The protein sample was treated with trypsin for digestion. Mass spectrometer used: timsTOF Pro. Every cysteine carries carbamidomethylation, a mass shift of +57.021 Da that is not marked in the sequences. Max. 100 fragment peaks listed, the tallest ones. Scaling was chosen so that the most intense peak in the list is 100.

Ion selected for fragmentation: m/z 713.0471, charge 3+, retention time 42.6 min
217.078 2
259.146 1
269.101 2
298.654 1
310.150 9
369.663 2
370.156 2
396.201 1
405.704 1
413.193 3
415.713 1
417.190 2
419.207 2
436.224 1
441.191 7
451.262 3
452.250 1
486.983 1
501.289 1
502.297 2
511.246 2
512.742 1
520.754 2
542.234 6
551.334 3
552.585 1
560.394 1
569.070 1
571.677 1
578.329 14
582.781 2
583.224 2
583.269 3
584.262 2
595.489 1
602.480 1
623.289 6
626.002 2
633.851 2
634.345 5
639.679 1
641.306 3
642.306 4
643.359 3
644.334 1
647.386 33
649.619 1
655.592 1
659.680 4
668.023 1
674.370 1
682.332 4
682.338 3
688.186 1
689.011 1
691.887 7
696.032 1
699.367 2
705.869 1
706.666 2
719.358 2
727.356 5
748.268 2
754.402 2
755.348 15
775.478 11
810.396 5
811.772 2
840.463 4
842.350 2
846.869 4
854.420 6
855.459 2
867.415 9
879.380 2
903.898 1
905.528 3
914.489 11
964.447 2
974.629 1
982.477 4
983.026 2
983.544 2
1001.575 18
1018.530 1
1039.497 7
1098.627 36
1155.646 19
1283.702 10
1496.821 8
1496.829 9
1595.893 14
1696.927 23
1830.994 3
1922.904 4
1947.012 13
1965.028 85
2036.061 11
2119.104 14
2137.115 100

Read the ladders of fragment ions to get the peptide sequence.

Precursor (3+) at m/z 713.0471: neutral mass 2136.119 Da.

Reading from the C-terminal end, the y series starts at water plus a proton (19.018):
y ion 451.262: +432.244 = residues left unassigned
y ion 647.386: +196.124 = a gap (could be P + V, in either order)
y ion 775.478: +128.092 = K
y ion 1001.575: +226.097 = a gap (could be E + P, in either order)
y ion 1098.627: +97.052 = P
y ion 1155.646: +57.019 = G
y ion 1283.702: +128.056 = Q
y ion 1496.821: +213.119 = a gap (could be G + R, or N + V, in either order)
y ion 1595.893: +99.072 = V
y ion 1696.927: +101.034 = T
y ion 1965.028: +268.101 = a gap (could be H + M, in either order)
y ion 2036.061: +71.033 = A
Between the last y ion and the whole peptide (MH+): 101.07 = T

Starting from a proton (1.007), the b series reads from the N-terminus:
b ion 310.150: +309.143 = residues left unassigned
b ion 441.191: +131.041 = M
b ion 542.234: +101.043 = T
b ion 641.306: +99.072 = V
b ion 755.348: +114.042 = N
b ion 854.420: +99.072 = V
b ion 982.477: +128.057 = Q
b ion 1039.497: +57.020 = G

b 310.150 plus y 1965.028 differs from the neutral mass plus two protons by 137.04 = H

Putting the steps together: TAHMTVNVQGP[226.097]K[196.124][432.244]. This is not a full sequence.

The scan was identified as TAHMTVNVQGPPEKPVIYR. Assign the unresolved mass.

The gap of 226.097 is PE, calculated 226.095.
The gap of 196.124 is PV, calculated 196.121.
The gap of 432.244 is IYR, calculated 432.249.
The whole peptide comes to 2136.115 Da, against 2136.119 measured.

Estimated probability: 0.99
Fragment ions:
b3	310.15
b7-NH3^2	369.66
int(HMT)	370.16
a4	413.19
b4	441.19
y3	451.26
int(PPEK)	452.25
y8^2	501.29
b10-H2O^2	511.25
b5	542.23
y10^2	578.33
b6-H2O	623.29
y11-NH3^2	633.85
b6	641.31
y5	647.39
y12^2	691.89
a7	727.36
b7	755.35
y6	775.48
y15-NH3^2	840.46
b8	854.42
y16^2	914.49
b9	982.48
y17^2	983.03
y8	1001.58
y18^2	1018.53
b10	1039.50
y9	1098.63
y10	1155.65
y11	1283.70
y13	1496.82
y14	1595.89
y15	1696.93
y17-H2O	1947.01
y17	1965.03
y18	2036.06
prec	2137.12